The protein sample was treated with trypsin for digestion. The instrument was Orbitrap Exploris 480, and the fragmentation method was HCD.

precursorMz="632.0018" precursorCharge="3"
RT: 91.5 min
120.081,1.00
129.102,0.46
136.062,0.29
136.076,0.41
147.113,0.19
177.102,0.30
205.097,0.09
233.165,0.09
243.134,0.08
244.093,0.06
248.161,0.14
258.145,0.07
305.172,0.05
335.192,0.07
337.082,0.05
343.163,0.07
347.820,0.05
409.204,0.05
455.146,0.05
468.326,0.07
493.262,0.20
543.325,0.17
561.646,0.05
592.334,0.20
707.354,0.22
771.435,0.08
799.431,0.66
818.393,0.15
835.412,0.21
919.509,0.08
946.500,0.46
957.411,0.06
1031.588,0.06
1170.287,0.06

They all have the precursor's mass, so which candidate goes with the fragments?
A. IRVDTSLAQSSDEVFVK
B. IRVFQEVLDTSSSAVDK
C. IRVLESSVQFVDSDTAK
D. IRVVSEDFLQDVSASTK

IRVVSEDFLQDVSASTK, labeled D.

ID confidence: near certain, 99%
Peak assignments:
m/z 120.081: immonium F
m/z 799.431: b7
m/z 946.500: b8
m/z 129.102: y1-H2O
m/z 707.354: y7
m/z 835.412: y8
m/z 592.334: y6
m/z 493.262: y5
m/z 147.113: y1
m/z 818.393: y8-NH3
m/z 248.161: y2
m/z 771.435: a7
m/z 343.163: int QDV
m/z 335.192: y3
m/z 258.145: int VSA
m/z 468.326: b4
m/z 244.093: int QD
m/z 409.204: y8-H2O++